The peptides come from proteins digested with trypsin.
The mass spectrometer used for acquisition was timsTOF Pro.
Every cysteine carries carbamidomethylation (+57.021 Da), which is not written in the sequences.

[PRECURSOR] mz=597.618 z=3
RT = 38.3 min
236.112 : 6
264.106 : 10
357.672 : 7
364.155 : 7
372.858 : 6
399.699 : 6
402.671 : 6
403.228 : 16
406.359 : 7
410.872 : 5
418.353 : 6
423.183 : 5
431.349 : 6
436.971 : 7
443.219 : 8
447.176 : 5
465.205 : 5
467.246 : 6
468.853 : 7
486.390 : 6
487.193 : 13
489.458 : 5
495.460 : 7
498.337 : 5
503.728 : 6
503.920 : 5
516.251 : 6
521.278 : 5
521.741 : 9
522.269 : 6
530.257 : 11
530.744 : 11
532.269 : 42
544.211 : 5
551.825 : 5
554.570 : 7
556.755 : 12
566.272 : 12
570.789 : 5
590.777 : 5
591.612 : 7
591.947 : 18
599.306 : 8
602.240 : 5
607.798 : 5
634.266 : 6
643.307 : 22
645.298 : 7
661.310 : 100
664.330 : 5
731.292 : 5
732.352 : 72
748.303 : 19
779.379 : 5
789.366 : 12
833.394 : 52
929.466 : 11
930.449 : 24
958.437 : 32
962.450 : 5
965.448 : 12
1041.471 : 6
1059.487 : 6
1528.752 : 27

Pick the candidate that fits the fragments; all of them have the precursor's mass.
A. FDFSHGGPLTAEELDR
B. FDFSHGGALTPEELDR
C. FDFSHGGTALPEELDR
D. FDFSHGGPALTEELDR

A.

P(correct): 99%
Peaks accounted for: {"357.67": "y6-H2O++", "403.23": "y3", "423.18": "b8++", "487.19": "internal-DFSH", "522.27": "y9++", "530.26": "b10++", "532.27": "y4", "556.76": "b11-H2O++", "570.79": "y11-NH3++", "591.61": "prec-H2O+++", "591.95": "prec-NH3+++", "634.27": "b5", "643.31": "y5-H2O", "661.31": "y5", "732.35": "y6", "748.30": "b7", "833.39": "y7", "929.47": "y8-NH3", "930.45": "a9", "958.44": "b9", "1041.47": "b10-H2O", "1059.49": "b10", "1528.75": "y14"}